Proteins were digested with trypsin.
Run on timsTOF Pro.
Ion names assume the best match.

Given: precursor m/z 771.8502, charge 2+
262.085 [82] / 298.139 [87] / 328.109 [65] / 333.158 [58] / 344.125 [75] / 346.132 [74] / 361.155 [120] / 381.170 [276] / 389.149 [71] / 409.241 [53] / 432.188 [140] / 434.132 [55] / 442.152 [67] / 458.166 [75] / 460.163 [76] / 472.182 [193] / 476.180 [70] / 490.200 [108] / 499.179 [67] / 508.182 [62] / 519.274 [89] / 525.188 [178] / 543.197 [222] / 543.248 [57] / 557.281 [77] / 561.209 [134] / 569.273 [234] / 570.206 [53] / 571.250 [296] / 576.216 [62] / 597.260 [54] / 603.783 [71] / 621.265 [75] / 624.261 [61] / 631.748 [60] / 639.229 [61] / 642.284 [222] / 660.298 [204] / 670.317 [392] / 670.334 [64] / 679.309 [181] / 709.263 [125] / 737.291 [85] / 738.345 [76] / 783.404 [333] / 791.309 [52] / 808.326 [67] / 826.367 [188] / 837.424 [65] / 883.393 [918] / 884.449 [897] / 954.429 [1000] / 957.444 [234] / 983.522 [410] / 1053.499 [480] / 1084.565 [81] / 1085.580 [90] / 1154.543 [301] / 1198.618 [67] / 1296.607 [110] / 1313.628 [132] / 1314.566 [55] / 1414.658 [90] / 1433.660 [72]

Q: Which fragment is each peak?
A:
internal-C(cam)T: 262.085
a3: 361.155
b3: 389.149
internal-C(cam)TVA: 432.188
internal-C(cam)SAD: 434.132
b4-H2O: 472.182
y5: 519.274
b5-H2O: 571.250
b6-H2O: 642.284
b6: 660.298
y6: 679.309
y7: 826.367
y8: 883.393
y9: 954.429
y10: 1053.499
y11: 1154.543
y12: 1314.566

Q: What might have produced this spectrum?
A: DIC(cam)TVAGFC(cam)SADVK - 99%

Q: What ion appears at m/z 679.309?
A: The ion y6 accounts for m/z 679.309: the last 6 residues (CSADVK), charge 1+.

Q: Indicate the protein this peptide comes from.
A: Prosaposin isoform X1 (LOC106589952, A0A1S3Q7D0, Salmo salar), residues 271 to 284; the same sequence is also encoded elsewhere (other genes: 1).

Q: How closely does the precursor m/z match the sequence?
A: The deviation from the calculated m/z of 771.8500 is +0.3 ppm.

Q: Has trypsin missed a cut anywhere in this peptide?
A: None were missed.